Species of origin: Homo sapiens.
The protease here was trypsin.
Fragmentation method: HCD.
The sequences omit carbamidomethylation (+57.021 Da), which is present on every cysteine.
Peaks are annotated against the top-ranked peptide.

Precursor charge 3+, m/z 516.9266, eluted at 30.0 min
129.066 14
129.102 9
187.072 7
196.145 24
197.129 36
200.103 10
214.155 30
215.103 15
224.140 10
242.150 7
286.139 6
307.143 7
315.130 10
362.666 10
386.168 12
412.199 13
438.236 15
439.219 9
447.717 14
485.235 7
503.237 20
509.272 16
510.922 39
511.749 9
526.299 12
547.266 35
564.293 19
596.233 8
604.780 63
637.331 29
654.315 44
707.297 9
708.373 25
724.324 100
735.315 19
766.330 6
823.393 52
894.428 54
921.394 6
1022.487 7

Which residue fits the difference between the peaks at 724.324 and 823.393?
The gap comes to 99.069. The residue that fits is valine (V), residue mass 99.068.

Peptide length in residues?
13 residues in total.

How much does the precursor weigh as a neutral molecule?
A neutral mass of 1547.758 Da follows from (m/z − 1.00728) × 3.

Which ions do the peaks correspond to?
724.324 is y5; 604.780 is y10++; 894.428 is y7; 823.393 is y6; 654.315 is y11++; 510.922 is p-H2O+++; 547.266 is y9++; 214.155 is a2; 637.331 is b6-H2O; 708.373 is b7-H2O; 503.237 is y8-NH3++; 564.293 is y4; 509.272 is b5-H2O; 438.236 is b4-H2O; 215.103 is internal-VD; 447.717 is y7++; 412.199 is y6++; 386.168 is internal-DAQA; 362.666 is y5++; 315.130 is internal-DAQ; 200.103 is internal-AQ; 224.140 is b2-H2O; 511.749 is y8++; 129.102 is y1-H2O; 707.297 is y5-NH3; 439.219 is b4-NH3; 1022.487 is y8; 242.150 is b2; 187.072 is internal-DA; 307.143 is y2; 286.139 is internal-VDA

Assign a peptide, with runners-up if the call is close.
QIVDAQAVCTRCK [high, 99%]